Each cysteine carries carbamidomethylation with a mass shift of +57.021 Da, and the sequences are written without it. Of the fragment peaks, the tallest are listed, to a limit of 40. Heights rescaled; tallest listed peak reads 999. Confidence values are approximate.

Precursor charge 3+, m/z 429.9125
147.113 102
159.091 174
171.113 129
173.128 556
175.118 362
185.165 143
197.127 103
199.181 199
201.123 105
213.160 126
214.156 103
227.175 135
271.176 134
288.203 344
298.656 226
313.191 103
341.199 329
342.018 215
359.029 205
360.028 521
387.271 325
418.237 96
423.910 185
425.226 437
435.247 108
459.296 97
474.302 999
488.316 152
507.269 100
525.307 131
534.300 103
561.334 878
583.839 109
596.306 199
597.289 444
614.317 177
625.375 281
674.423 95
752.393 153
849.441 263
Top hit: QLKEDLSSVIR [0.99]
Mods: none; Chemical formula: C55H98N16O19; Bonds covered: 6 of 10; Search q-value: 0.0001; Source protein: DNA fragmentation factor subunit alpha (Dffa, A0A8C2MJP3); Protein positions: 130-140; Organism: Cricetulus griseus; Precursor neutral mass: 1286.716 Da; Order not shown by the fragments: Q1-D5
Ion assignments:
175.118 → y1
288.203 → y2
387.271 → y3
474.302 → y4
561.334 → y5
674.423 → y6
614.317 → b5
271.176 → y2-NH3
596.306 → b5-H2O
597.289 → b5-NH3
298.656 → b5-H2O++
214.156 → a2
423.910 → precursor-H2O+++
173.128 → int LS-CO
185.165 → int VI-CO
201.123 → int LS
213.160 → int VI

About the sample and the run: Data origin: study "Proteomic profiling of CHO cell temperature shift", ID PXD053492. The sample derives from Cricetulus griseus. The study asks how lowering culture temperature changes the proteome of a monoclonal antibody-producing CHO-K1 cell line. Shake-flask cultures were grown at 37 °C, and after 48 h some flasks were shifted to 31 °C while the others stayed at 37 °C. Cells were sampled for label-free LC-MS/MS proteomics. Sample conditions: strain: CHO-K1 (monoclonal antibody producing); material: cells; medium: SFM-II; treatment: 37 °C (no shift). Protease for the digest: trypsin. Acquired on Orbitrap Eclipse with HCD.